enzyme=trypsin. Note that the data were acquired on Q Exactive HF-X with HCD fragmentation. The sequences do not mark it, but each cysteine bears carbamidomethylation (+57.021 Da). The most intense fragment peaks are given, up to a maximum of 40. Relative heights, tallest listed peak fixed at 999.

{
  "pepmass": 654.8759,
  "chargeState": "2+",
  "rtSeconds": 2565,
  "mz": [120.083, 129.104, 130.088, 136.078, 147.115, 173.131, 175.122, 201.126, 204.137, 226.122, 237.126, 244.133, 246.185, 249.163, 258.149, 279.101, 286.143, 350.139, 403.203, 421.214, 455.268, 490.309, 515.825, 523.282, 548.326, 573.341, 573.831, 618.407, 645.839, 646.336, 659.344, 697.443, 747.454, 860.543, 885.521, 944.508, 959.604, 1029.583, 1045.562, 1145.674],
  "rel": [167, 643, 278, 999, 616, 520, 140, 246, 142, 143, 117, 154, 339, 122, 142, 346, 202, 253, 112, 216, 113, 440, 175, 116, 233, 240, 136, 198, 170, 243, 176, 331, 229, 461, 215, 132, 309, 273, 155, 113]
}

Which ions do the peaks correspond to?
147.115 [y1+] | 246.185 [y2+] | 490.309 [y4+] | 618.407 [y5+] | 747.454 [y6+] | 860.543 [y7+] | 959.604 [y8+] | 515.825 [y9++] | 1145.674 [y10+] | 573.341 [y10++] | 279.101 [b2+] | 350.139 [b3+] | 129.104 [y1-H2O+] | 130.088 [y1-NH3+] | 523.282 [b9-H2O++] | 258.149 [internal EK] | 286.143 [internal N(+0.98)AV] | 120.083 [imm F] | 136.078 [imm Y]

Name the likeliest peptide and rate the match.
{"YN(+0.98)AVLEKPFVK": "very high, 99%"}

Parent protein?
Peptide ABC transporter substrate-binding protein (MX635_07645, A0AAW8R9B1, Carnobacterium divergens), residues 528 to 538 (not unique: other genes encoding it, 1).

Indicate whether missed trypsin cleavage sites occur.
Missed cleavages: none.

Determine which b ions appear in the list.
b2 and b3.

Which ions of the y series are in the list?
y1, y2, y4, y5, y6, y7, y8, y9 and y10.